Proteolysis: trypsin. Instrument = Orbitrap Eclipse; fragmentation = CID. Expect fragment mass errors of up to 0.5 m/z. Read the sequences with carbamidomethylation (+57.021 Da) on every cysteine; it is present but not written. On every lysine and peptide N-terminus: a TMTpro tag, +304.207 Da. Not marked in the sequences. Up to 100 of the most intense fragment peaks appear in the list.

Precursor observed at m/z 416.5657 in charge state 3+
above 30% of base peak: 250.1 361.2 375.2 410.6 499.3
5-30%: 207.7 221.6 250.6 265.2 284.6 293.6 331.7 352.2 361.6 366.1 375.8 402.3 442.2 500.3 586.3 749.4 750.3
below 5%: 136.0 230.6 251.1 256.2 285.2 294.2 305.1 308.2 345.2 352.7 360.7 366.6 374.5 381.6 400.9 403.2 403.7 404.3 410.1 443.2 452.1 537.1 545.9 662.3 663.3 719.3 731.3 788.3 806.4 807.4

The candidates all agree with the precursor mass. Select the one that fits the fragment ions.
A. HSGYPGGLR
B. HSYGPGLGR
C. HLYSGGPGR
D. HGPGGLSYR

Option A, HSGYPGGLR. A count of matched b and y ions gives 19 for A, 15 for B, 8 for C and 9 for D.

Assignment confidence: 99%
Fragment ions:
* 410.6 = prec-H2O+++
* 499.3 = y5
* 375.2 = b4++
* 250.1 = y5++
* 749.4 = b4
* 293.6 = b3++
* 500.3 = y5 M+1
* 402.3 = y4
* 442.2 = b1
* 284.6 = b3-H2O++
* 221.6 = b1++
* 366.1 = b4-H2O++
* 586.3 = b3
* 750.3 = b4 M+1
* 265.2 = b2++
* 331.7 = y6++
* 136.0 = immonium Y
* 662.3 = y6
* 719.3 = y7
* 403.7 = y8++
* 806.4 = y8
* 403.2 = y4 M+1
* 360.7 = y7++
* 443.2 = b1 M+1
* 807.4 = y8 M+1
* 663.3 = y6 M+1